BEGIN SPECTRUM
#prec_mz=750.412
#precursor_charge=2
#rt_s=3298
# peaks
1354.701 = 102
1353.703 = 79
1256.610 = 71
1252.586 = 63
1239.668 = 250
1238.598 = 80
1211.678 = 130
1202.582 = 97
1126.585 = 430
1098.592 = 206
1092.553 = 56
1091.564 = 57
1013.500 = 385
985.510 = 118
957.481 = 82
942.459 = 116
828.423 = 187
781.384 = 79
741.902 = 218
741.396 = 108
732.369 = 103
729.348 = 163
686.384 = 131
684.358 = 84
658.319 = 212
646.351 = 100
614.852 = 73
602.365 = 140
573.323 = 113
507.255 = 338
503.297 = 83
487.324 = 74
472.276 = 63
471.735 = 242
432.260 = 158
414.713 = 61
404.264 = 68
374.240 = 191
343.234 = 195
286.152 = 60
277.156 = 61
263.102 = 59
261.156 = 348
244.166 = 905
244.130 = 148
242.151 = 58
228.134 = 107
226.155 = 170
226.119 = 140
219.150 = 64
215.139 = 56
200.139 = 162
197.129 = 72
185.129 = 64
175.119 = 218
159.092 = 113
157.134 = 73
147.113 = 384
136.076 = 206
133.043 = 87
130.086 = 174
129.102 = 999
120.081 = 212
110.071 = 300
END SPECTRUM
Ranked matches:
  ERISGDAVNALLNK, 0.98
Mods: none
Molecular formula: C63H110N20O22
Monoisotopic mass: 1498.8104 Da
Explained intensity: 52%
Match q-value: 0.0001
Protein: Acetate kinase (ackA, A0A857DHN5)
Location: 257-270
Species: Dehalobacter restrictus
Measured neutral mass: 1498.809 Da
Order not shown by the fragments: E1-R2, I3-D6
Peak labels:
ion	m/z
y1-H2O	129.10
y1-NH3	130.09
y1	147.11
y2-NH3	244.13
y2	261.16
b2	286.15
y3	374.24
b8^2	414.71
b9^2	471.74
y4	487.32
b10^2	507.26
b6	658.32
b7	729.35
prec-NH3^2	741.90
b8	828.42
b9	942.46
a10	985.51
b10	1013.50
a11	1098.59
b11	1126.59
a12	1211.68
b12	1239.67
b13	1353.70
b13 isotope	1354.70

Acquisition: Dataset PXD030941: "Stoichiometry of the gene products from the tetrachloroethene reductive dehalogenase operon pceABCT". Origin (species): Dehalobacter restrictus. Enzymatic digestion was performed using trypsin. Peptides were fragmented with HCD and the spectra were recorded on Orbitrap Exploris 480.